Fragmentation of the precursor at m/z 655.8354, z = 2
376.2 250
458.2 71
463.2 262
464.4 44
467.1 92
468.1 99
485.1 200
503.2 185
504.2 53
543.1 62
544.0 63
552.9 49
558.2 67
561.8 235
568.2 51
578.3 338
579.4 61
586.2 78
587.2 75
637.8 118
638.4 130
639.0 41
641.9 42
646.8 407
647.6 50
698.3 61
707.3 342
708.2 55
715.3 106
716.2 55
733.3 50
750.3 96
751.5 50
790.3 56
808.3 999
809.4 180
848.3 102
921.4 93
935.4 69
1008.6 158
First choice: TSNSLTEDSK(tmt) [firm, 99%]
Chemical formula: C50[13C]4H92N13[15N]O23
Calculated monoisotopic mass: 1309.6564 Da
Precursor error: -0.1 ppm
Share of listed intensity explained: 77%
Source protein: TP53-binding protein 1 (TP53BP1, Q12888)
Protein positions: 859-868
Taxon: Homo sapiens
Precursor neutral mass: 1309.656 Da
Residues the ladder does not order: T1-S2
Peak assignments:
376.2 250 y1
458.2 71 ?
463.2 262 y2
464.4 44 y2 13C
467.1 92 ?
468.1 99 ?
485.1 200 b5-H2O
503.2 185 b5
504.2 53 b5 13C
543.1 62 ?
544.0 63 ?
552.9 49 ?
558.2 67 ?
561.8 235 y8++
568.2 51 ?
578.3 338 y3
579.4 61 y3 13C
586.2 78 b6-H2O
587.2 75 ?
637.8 118 ?
638.4 130 ?
639.0 41 ?
641.9 42 ?
646.8 407 prec-H2O++
647.6 50 ?
698.3 61 ?
707.3 342 y4
708.2 55 y4 13C
715.3 106 b7-H2O
716.2 55 ?
733.3 50 b7
750.3 96 ?
751.5 50 ?
790.3 56 y5-H2O
808.3 999 y5
809.4 180 y5 13C
848.3 102 b8
921.4 93 y6
935.4 69 b9
1008.6 158 y7

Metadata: Species: Homo sapiens. The sample: strain: SH-SY5Y; material: cell lysate; extract: streptavidin enrichment of probe-labelled proteins. For digestion, trypsin was used. Precursors were fragmented using CID; instrument: Orbitrap Fusion Lumos. Low-resolution MS/MS; allow 0.5 m/z on fragment masses.